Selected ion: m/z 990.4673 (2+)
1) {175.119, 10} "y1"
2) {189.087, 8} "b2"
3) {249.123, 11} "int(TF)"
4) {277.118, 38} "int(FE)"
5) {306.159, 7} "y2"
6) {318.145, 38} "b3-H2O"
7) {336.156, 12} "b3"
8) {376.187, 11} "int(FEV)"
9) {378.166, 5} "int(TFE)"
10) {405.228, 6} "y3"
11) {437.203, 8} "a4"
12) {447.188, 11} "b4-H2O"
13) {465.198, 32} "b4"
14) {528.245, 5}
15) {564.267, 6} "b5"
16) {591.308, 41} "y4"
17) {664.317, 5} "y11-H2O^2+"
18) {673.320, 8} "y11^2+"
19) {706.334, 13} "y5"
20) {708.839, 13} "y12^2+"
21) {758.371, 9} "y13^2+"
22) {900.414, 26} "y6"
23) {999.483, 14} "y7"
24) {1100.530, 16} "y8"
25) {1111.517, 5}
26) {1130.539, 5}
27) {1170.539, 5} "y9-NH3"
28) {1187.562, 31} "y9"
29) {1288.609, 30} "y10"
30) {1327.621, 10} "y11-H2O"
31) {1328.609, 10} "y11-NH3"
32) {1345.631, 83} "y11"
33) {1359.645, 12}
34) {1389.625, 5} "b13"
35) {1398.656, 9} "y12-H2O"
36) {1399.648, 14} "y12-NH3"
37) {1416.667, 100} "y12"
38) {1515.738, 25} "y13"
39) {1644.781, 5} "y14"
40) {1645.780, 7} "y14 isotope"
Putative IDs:
* STFEVAGTSTVH(+57.02)DWVMR	very likely
Calculated monoisotopic mass: 1978.9207 Da
Mass error: -0.3 ppm
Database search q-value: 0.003
Order not shown by the fragments: S1-T2

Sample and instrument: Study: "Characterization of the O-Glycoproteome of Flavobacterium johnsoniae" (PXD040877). The sample under study is from Flavobacterium johnsoniae UW101. Experimental condition: strain: UW101; extract: SDS-PAGE gel bands, trypsin digest. Protease for the digest: trypsin. Recorded on Orbitrap Fusion Lumos.